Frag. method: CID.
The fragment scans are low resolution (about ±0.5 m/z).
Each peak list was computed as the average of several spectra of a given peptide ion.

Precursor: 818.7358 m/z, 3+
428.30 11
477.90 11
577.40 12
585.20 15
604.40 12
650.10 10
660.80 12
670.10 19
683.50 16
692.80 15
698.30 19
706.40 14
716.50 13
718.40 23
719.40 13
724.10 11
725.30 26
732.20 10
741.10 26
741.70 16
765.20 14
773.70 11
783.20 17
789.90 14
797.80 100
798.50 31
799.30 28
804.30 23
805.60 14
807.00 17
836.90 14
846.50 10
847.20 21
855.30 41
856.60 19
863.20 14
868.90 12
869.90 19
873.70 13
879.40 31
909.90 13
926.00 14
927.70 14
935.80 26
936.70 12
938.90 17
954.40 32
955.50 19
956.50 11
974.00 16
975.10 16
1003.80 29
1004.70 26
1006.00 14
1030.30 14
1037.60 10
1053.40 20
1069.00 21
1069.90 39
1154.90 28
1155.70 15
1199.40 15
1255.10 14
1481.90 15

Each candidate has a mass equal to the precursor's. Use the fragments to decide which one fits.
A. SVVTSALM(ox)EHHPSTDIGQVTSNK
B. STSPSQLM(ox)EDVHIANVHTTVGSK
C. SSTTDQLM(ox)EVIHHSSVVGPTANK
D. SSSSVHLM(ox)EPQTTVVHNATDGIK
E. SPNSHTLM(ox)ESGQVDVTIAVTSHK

Candidate D, SSSSVHLM(ox)EPQTTVVHNATDGIK. The b and y ions that match come to 8 for A, 3 for B, 1 for C, 22 for D and 7 for E.

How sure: 99%
Explained peaks: 855.30 [y8]; 1069.90 [b20++]; 954.40 [y9]; 879.40 [y16++]; 741.10 [y14++]; 935.80 [y17++]; 718.40 [y7]; 955.50 [y9 13C]; 698.30 [b7]; 585.20 [b6]; 1199.40 [b11]; 805.60 [y15++]; 789.90 [y22+++]; 926.00 [b17++]; 719.40 [y7 13C]; 604.40 [y6]; 868.90 [b16++]; 477.90 [y9++]; 428.30 [y8++]